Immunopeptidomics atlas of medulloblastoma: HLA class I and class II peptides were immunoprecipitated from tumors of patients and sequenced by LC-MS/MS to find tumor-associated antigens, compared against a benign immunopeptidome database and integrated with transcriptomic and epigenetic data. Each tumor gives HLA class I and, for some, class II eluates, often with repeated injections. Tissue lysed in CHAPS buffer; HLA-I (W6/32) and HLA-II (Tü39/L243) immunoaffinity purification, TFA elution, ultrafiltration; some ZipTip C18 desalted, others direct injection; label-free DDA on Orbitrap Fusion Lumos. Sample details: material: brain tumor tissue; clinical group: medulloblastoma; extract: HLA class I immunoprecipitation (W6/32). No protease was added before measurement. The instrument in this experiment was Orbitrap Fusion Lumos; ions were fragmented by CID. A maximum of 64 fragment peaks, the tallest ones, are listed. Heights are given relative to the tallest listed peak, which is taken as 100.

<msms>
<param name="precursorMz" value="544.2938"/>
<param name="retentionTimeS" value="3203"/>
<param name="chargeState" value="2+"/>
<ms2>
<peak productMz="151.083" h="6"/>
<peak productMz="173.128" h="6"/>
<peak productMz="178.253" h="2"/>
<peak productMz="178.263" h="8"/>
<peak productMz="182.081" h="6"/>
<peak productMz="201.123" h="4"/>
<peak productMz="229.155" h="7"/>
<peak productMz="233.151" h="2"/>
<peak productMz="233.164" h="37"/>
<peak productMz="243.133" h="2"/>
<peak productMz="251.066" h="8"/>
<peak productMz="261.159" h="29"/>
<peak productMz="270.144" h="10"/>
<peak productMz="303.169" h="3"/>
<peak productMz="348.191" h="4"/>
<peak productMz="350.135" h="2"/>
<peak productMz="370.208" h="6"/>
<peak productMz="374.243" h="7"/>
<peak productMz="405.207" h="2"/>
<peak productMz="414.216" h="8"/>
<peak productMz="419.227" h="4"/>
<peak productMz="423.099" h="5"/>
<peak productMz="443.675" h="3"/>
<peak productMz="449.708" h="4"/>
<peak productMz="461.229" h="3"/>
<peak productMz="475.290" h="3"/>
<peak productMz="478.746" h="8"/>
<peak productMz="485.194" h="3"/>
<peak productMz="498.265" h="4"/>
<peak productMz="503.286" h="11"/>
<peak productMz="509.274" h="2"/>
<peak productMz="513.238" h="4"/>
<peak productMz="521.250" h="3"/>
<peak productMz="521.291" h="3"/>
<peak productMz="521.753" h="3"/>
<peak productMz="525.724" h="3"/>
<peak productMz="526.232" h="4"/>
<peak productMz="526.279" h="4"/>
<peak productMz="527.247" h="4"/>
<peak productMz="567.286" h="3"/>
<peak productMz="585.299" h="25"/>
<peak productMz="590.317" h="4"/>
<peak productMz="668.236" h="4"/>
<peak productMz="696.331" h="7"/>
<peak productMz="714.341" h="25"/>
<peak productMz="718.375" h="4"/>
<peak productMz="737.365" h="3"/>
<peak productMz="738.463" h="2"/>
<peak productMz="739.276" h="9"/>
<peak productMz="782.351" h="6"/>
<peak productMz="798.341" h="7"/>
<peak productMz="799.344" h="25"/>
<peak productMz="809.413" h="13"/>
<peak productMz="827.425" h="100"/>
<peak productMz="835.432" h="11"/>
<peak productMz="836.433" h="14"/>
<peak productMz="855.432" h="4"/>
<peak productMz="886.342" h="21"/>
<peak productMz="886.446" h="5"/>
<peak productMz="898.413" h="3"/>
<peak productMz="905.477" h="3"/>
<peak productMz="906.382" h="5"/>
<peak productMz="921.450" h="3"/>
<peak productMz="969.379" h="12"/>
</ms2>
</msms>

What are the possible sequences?
FILESQHTL - very strong

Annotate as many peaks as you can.
ion	m/z
y2 +TL	233.151
y3 +H	370.208
y4 +Q	498.265
y5 +S	585.299
y6 +E	714.341
y7 +L	827.425
y7++	414.216
b2 +FI	261.159
b3 +L	374.243
b4 +E	503.286
b5 +S	590.317
b6 +Q	718.375
b7 +H	855.432
b8++ +T	478.746
y5-H2O	567.286
y6-H2O	696.331
y7-H2O	809.413
y7-H2O++	405.207
a2	233.164
a4	475.290
internal LE	243.133

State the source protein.
WD repeat and FYVE domain-containing protein 3 (WDFY3, Q8IZQ1), residues 419 to 427.